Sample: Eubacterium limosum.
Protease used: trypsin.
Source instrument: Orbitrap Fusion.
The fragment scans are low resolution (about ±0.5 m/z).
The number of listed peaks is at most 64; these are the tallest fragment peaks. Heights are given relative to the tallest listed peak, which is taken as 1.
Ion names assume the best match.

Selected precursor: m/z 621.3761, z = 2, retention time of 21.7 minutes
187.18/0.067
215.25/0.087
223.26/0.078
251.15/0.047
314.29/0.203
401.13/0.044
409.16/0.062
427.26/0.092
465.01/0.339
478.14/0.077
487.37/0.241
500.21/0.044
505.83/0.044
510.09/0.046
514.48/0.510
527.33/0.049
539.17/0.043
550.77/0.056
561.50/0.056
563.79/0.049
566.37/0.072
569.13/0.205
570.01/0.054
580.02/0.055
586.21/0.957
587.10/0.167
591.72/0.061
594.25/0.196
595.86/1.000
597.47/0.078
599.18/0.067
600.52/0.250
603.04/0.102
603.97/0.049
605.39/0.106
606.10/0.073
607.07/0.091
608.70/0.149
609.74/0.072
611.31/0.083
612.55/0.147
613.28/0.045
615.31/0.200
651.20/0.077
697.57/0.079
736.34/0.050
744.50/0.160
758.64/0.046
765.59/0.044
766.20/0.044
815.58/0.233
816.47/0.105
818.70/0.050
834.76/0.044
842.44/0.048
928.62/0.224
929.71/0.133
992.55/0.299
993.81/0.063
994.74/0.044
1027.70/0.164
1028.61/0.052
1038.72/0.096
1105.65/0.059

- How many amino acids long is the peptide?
  The peptide has 12 residues.

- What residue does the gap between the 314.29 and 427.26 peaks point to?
  The difference is 112.97, which corresponds to leucine or isoleucine (L/I), residue mass 113.08.

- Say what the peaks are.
  487.37: y5+; 615.31: y6+; 744.50: y7+; 815.58: y8+; 928.62: y9+; 465.01: y9++; 1027.70: y10+; 514.48: y10++; 215.25: b2+; 314.29: b3+; 427.26: b4+; 1038.72: b10+; 597.47: y6-H2O+; 612.55: precursor-H2O++; 816.47: y8+ M+1; 929.71: y9+ M+1; 1028.61: y10+ M+1

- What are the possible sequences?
  TLVLAEKPSVGK
ID confidence: almost certain

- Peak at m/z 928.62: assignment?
  The peak at m/z 928.62 is y9+: the last 9 residues (LAEKPSVGK), charge 1+.